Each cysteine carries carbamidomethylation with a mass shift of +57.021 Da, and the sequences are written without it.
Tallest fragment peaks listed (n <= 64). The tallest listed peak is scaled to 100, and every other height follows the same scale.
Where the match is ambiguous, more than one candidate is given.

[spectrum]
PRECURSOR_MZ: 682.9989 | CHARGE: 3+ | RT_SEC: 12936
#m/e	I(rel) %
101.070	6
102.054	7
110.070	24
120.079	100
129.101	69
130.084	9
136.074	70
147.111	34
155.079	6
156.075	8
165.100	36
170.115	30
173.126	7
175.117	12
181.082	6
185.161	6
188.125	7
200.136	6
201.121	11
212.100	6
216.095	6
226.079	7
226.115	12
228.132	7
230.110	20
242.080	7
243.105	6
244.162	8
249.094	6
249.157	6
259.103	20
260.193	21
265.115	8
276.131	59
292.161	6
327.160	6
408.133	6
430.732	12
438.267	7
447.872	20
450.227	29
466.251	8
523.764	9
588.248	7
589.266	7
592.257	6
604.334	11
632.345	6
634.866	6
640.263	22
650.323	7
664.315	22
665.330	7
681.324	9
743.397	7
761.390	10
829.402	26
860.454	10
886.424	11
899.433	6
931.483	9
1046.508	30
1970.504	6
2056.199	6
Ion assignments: 101.070 [imm(Q)], 102.054 [imm(E)], 120.079 [imm(F)], 129.101 [y_1-H2O], 130.084 [y_1-NH3], 147.111 [y_1], 259.103 [b_2-NH3], 276.131 [b_2], 327.160 [int PQT], 430.732 [y_7(2+)], 466.251 [y_8(2+)], 523.764 [y_9(2+)], 632.345 [y_5], 761.390 [y_6], 829.402 [y_15(2+)], 860.454 [y_7], 886.424 [y_16(2+)], 931.483 [y_8], 1046.508 [y_9]
Rank 1: FQNPQTEGVN[+0.9840]AVEDEIKK, fairly high, 90%
Monoisotopic mass: 2045.9906 Da
Cleavages seen: 8 of 17
Measured neutral mass: 2045.975 Da

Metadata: The sample comes from Homo sapiens. Experimental condition: extract: multidrug inhibitor bead kinase enrichment; method: 2 m monolithic silica-C18 column, Q Exactive. Proteins were cut into peptides with trypsin. How were the ions fragmented? By HCD.